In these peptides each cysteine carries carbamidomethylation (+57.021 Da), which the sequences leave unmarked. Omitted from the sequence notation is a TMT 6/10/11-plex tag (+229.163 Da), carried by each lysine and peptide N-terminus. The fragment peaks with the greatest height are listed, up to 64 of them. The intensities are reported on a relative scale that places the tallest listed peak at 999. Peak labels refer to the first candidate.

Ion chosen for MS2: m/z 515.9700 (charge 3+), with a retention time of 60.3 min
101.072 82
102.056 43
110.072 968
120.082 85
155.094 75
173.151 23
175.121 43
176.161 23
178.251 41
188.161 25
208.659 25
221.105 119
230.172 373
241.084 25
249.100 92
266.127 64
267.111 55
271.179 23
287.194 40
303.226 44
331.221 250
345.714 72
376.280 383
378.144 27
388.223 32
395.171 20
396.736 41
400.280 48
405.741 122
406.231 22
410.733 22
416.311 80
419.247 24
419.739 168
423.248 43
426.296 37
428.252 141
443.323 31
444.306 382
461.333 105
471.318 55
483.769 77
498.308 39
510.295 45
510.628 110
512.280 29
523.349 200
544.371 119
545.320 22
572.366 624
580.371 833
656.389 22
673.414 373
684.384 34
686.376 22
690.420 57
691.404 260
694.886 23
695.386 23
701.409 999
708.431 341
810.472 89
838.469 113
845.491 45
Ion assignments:
mz,ion
376.280,y1
523.349,y2
580.371,y3
708.431,y4
845.491,y5
423.248,y5^2+
331.221,b1
444.306,b2
572.366,b3
701.409,b4
838.469,b5
419.739,b5^2+
483.769,b6^2+
512.280,b7^2+
690.420,y4-H2O
691.404,y4-NH3
426.296,b2-H2O
684.384,b4-NH3
410.733,b5-H2O^2+
303.226,a1
416.311,a2
544.371,a3
673.414,a4
810.472,a5
510.295,p-NH3^3+
249.100,int EH-H2O
266.127,int HQ
267.111,int EH
395.171,int QEH
101.072,Q immonium
102.056,E immonium
110.072,H immonium
120.082,F immonium
230.172,cleaved tag
Matches:
- TIQEHQGFK | 99%
Mods: only the fixed ones | Formula: C64[13C]8H114N16[15N]2O19 | Calculated monoisotopic mass: 1544.8717 Da | Bonds covered: 8 of 8 | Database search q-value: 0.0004 | Precursor neutral mass: 1544.888 Da | Residues the ladder does not order: none

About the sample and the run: Sample from Desulfitobacterium hafniense DCB-2. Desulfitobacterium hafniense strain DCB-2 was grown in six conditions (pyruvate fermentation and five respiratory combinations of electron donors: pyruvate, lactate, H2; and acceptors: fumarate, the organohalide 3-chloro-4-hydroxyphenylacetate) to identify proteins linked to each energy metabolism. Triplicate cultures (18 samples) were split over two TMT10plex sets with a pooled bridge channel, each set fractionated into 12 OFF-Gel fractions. Proteolysis: trypsin. Instrument: Orbitrap Fusion Lumos, HCD.